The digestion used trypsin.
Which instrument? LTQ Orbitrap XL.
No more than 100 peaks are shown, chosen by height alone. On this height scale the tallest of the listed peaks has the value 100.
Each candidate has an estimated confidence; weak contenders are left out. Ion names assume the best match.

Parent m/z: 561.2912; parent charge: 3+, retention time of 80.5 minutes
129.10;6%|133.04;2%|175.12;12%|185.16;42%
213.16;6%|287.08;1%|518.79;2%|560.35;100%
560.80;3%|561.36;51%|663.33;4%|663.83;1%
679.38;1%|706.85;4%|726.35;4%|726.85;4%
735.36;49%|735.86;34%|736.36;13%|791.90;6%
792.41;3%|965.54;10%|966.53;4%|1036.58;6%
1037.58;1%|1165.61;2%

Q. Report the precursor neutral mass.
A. The calculation (m/z − 1.00728) × 3 returns 1680.852 Da.

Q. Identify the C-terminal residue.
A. The residue is arginine (R).

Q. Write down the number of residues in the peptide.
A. 15 residues in total.

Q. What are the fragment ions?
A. [(175.12, "y1"), (679.38, "y5"), (965.54, "y8"), (1036.58, "y9"), (518.79, "y9++"), (1165.61, "y10"), (663.33, "y11++"), (706.85, "y12++"), (735.36, "y13++"), (791.90, "y14++"), (213.16, "b2"), (726.35, "y13-H2O++"), (185.16, "a2"), (133.04, "imm. C(cam)"), (663.83, "y11++ 13C"), (726.85, "y13-H2O++ 13C"), (735.86, "y13++ 13C"), (736.36, "y13++ 13C2"), (792.41, "y14++ 13C"), (1037.58, "y9 13C")]

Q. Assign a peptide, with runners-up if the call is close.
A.
1) VIGSC[Carbamidomethyl]EAGTKEIVYR, almost certain

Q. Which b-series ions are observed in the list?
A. b2.